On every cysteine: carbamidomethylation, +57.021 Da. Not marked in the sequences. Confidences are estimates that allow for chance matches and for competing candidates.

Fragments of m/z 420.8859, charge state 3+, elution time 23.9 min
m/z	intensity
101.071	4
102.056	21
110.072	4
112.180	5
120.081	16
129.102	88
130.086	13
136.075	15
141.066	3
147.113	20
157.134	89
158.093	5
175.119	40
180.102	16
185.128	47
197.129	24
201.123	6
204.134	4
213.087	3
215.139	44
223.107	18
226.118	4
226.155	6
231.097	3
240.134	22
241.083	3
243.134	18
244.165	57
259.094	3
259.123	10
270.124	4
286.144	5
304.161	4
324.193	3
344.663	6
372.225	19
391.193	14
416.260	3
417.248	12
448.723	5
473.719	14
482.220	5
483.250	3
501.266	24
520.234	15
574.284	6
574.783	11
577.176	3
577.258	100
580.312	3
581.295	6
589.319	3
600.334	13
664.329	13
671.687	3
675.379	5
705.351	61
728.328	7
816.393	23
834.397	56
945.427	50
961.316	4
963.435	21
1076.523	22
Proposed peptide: LALEEKGESER, 99%
Chemical formula: C52H89N15O21
Theoretical neutral mass: 1259.6357 Da
Precursor mass error: +0.1 ppm
Matched intensity: 57%
Protein: Energy-dependent translational throttle protein EttA (ettA, S5ZVB3)
Residues: 260-270
Measured neutral mass: 1259.636 Da
Order taken from the database: none
Labelled peaks: 102.06 imm(E), 157.13 a2, 158.09 y1-NH3, 175.12 y1, 185.13 b2, 215.14 int(LE-CO), 231.10 int(EE-CO), 241.08 int(EE-H2O), 243.13 int(LE), 259.09 int(EE), 304.16 y2, 344.66 y6-NH3 2+, 391.19 y3, 482.22 y8 2+, 520.23 y4, 574.28 y10 2+, 577.26 y5, 705.35 y6, 816.39 y7-H2O, 834.40 y7, 945.43 y8-H2O, 963.44 y8, 1076.52 y9

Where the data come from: Sample details: organism: Treponema pedis; material: cell pellet. The proteins were cleaved with trypsin. The data come from Q Exactive.